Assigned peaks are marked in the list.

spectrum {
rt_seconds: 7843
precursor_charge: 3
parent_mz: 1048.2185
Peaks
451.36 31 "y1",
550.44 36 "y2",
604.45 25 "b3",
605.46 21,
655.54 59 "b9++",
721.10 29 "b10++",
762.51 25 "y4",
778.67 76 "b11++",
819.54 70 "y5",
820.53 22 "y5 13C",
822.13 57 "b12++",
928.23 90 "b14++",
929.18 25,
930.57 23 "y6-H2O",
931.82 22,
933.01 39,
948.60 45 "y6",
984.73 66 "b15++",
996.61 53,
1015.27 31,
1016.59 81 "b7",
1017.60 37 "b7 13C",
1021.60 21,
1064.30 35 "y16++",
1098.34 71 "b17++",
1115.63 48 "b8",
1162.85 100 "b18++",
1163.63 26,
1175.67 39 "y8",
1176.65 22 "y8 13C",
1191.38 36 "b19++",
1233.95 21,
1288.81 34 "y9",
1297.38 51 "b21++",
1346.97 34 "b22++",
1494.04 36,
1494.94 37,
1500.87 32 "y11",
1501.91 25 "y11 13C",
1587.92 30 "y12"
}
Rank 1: (+304.21)-VEAPSLDVH(+57.02)MDSPDINIEGPDVK(+304.21)
Certainty: 85%
Close rivals: none of these (prob. 15%)
Chemical formula: C124[13C]14H222N30[15N]4O46S; Monoisotopic mass: 3141.6149 Da; Error: +6.0 ppm; Matched intensity: 80%; Organism: Homo sapiens; Measured neutral mass: 3141.634 Da; Stretches of unproven order: V1-A3, P4-D7, P13-D14, N16-I17, P20-D21

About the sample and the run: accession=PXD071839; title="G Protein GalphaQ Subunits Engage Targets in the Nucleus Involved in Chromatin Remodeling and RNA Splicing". The sample material stems from Homo sapiens. Proximity labeling screen to identify signaling partners of the G protein alpha subunit Galphaq in HEK293A cells using TurboID fused to wild-type or constitutively active (Q209L) Galphaq, with a plasma membrane-targeted TurboID-CaaX as a non-specific control, each in triplicate. Biotinylated proteins were captured by streptavidin and quantified by TMT10plex multiplexed LC-MS/MS. Experimental condition: strain: HEK293A; material: cells; extract: streptavidin pulldown of biotinylated proteins; multiplexed conditions: Galphaq(Q209L)-TurboID, Galphaq(wild type)-TurboID, TurboID-CaaX control. Digestion was done with trypsin. Fragmentation by CID; spectra measured on Orbitrap Fusion. Low-resolution MS/MS; allow 0.5 m/z on fragment masses.